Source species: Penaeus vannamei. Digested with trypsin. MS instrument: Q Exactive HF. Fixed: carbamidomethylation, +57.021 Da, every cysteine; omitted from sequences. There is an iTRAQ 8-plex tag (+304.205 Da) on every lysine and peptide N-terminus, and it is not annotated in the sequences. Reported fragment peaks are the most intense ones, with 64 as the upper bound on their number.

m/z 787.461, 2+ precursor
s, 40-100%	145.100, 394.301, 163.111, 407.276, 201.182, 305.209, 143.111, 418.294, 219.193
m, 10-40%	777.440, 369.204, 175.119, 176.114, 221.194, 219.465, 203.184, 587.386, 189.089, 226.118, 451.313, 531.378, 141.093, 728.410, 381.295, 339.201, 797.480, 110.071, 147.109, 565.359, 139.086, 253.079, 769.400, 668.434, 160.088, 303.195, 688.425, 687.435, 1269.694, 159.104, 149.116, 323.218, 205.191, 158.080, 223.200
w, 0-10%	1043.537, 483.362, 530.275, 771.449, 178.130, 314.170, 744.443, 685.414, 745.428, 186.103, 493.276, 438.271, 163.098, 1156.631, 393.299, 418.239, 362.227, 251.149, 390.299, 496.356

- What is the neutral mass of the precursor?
  From (m/z − 1.00728) × 2 we get 1572.907 Da.

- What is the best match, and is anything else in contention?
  {"ILHEPDNK": "95%"}

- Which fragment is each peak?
  110.07 -> H immonium; 305.21 -> whole tag; 390.30 -> a1; 418.29 -> b1; 451.31 -> y1; 531.38 -> b2; 565.36 -> y2; 668.43 -> b3; 777.44 -> y4; 797.48 -> b4; 1043.54 -> y6; 1156.63 -> y7

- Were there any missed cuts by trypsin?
  Zero.